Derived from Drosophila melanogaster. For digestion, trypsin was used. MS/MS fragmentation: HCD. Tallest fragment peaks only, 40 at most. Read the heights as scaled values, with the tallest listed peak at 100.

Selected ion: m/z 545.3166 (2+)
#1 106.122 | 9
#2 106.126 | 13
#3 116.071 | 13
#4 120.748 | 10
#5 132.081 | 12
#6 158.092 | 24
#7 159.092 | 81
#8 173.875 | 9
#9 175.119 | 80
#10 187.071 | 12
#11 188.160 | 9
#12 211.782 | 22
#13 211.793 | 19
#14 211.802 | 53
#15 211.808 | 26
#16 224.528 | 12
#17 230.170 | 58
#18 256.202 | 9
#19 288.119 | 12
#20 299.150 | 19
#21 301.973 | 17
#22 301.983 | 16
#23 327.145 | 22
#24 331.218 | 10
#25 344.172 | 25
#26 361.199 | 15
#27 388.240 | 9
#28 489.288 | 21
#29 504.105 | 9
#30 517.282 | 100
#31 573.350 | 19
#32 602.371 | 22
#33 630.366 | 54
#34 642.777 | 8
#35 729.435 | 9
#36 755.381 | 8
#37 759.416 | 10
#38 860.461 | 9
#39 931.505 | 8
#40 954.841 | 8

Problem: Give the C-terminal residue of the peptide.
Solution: Arginine, R.

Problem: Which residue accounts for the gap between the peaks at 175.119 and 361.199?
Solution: Between the peaks lies a gap of 186.080, matching tryptophan (W), for which the residue mass is 186.079.

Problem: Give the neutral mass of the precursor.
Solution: In daltons, 1088.619, from (m/z − 1.00728) × 2.

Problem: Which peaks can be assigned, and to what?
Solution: y1 +R (175.12), y2 +W (361.20), y4 +LV (573.35), y6 +GE (759.42), b1 +[TMT6plex]-T (331.22), b2 +G (388.24), b3 +E (517.28), b4 +L (630.37), b5 +V (729.44), y1-NH3 (158.09), y2-NH3 (344.17), a3 (489.29), a4 (602.37), internal-GE (187.07), W immonium (159.09), intact tag (230.17)

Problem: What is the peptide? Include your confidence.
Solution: [TMT6plex]-TGELVWR
Posterior probability: 0.99

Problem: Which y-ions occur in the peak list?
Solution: y1, y2, y4 and y6.